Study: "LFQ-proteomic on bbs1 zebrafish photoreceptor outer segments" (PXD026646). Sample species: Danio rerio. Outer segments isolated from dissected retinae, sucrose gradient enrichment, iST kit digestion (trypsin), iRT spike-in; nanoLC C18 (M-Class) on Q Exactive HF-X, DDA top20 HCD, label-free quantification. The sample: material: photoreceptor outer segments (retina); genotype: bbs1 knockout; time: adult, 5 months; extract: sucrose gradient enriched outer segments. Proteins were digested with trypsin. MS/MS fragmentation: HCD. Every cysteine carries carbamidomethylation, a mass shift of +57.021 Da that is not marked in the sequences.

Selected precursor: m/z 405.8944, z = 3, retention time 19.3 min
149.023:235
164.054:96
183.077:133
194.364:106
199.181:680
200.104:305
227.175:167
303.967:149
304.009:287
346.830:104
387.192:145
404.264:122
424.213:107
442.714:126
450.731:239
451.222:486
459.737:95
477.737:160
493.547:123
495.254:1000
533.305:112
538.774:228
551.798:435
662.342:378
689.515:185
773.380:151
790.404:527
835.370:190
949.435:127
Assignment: LLAQQEETRK (very high, 99%)
Chemical formula: C51H90N16O18
Calculated mass: 1214.6619 Da
Precursor error: -0.4 ppm
Intensity explained: 67%
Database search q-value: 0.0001
Order taken from the database: T8-K10
Identified fragments:
149.023:235 ?
164.054:96 ?
183.077:133 ?
194.364:106 ?
199.181:680 a2
200.104:305 AQ internal
227.175:167 b2
303.967:149 ?
304.009:287 ?
346.830:104 ?
387.192:145 y6-NH3++
404.264:122 y3
424.213:107 ?
442.714:126 ?
450.731:239 y7-H2O++
451.222:486 y7-NH3++
459.737:95 y7++
477.737:160 ?
493.547:123 ?
495.254:1000 y8++
533.305:112 y4
538.774:228 ?
551.798:435 y9++
662.342:378 y5
689.515:185 ?
773.380:151 y6-NH3
790.404:527 y6
835.370:190 ?
949.435:127 ?